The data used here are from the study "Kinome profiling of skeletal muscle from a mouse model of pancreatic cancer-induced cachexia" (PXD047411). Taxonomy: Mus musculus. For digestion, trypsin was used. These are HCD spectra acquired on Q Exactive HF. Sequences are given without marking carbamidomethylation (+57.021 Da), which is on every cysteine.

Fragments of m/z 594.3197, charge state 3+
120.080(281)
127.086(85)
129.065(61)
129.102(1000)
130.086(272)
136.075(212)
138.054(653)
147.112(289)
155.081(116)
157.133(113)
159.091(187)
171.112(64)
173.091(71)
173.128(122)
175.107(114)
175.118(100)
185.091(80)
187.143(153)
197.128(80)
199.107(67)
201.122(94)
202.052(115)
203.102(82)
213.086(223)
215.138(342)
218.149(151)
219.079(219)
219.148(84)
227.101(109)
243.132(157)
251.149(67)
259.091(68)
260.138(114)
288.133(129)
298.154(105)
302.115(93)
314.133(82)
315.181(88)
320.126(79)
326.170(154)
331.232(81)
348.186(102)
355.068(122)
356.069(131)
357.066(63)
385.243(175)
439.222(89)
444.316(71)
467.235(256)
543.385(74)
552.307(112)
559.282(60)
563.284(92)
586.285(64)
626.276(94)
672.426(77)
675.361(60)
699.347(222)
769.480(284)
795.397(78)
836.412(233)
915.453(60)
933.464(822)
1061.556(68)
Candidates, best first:
#1 TTVHIM(ox)PDTPEVILAK (confidence 0.99)
Modified residues: oxidation on M6
Theoretical neutral mass: 1779.9441 Da
Cleavages seen: 10 of 15
Stretches of unproven order: V3-I5, P7-T9
Peak labels:
* 147.112 = y1 +K
* 218.149 = y2 +A
* 331.232 = y3 +L
* 444.316 = y4 +I
* 543.385 = y5 +V
* 672.426 = y6 +E
* 769.480 = y7 +P
* 385.243 = y7++
* 203.102 = b2 +TT
* 552.307 = b5 +VHI
* 699.347 = b6 +M(ox)
* 129.102 = y1-H2O
* 130.086 = y1-NH3
* 201.122 = y2-NH3
* 185.091 = b2-H2O
* 175.107 = a2
* 314.133 = int(PDT)
* 326.170 = int(PEV)
Probably co-isolated: AM(ox)TITWKPPLYDGGSK (3+), giving b2 219.079, b3 320.126, y4 348.186, y6 626.276, y8 836.412, y9 933.464, y10 1061.556